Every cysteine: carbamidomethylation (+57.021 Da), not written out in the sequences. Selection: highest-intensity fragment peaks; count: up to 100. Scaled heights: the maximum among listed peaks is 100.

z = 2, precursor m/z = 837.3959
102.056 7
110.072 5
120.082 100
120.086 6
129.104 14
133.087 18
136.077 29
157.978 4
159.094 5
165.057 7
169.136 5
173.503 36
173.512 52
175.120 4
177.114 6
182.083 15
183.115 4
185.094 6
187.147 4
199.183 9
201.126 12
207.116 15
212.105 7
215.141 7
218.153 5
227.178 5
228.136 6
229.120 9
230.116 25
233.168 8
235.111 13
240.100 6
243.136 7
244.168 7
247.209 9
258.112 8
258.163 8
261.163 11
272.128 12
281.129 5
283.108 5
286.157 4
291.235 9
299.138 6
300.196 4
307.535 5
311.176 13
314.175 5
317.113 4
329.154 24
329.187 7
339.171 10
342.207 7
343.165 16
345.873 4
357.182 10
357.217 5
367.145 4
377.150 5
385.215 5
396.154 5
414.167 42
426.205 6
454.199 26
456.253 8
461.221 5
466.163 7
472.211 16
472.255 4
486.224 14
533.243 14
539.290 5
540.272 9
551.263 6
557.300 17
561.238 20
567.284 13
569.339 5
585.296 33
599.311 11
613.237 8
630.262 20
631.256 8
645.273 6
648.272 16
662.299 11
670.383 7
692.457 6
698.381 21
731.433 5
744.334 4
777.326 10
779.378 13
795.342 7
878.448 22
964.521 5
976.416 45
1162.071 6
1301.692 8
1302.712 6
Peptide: EAGVDIIPSNDFSFY (prob. 99%)
Elemental formula: C77H108N16O26
Calculated mass: 1672.7621 Da
Matched intensity: 48%
Bonds covered: 7 of 14
Taxon: Saccharomyces cerevisiae
Residues whose order the peaks leave open: E1-G3, P8-S13
Annotation: 102.056 = a1, 120.082 = immonium F, 136.077 = immonium Y, 182.083 = y1, 228.136 = int. AGV, 230.116 = a3, 240.100 = b3-H2O, 258.112 = b3, 272.128 = int. GVD, 281.129 = int. PSN-H2O, 299.138 = int. PSN, 317.113 = int. SND, 329.154 = y2, 329.187 = a4, 339.171 = b4-H2O, 342.207 = int. DII, 343.165 = int. AGVD, 357.182 = b4, 377.150 = int. NDF, 385.215 = int. GVDI, 414.167 = int. PSND, 454.199 = b5-H2O, 472.211 = b5, 557.300 = a6, 561.238 = int. PSNDF, 567.284 = b6-H2O, 585.296 = b6, 648.272 = int. PSNDFS, 670.383 = a7, 698.381 = b7, 976.416 = y8

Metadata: Derived from Saccharomyces cerevisiae. Experimental condition: method: nano C18 LC, Orbitrap Fusion DDA, label-free. Digested with trypsin. Note that fragmentation was by HCD.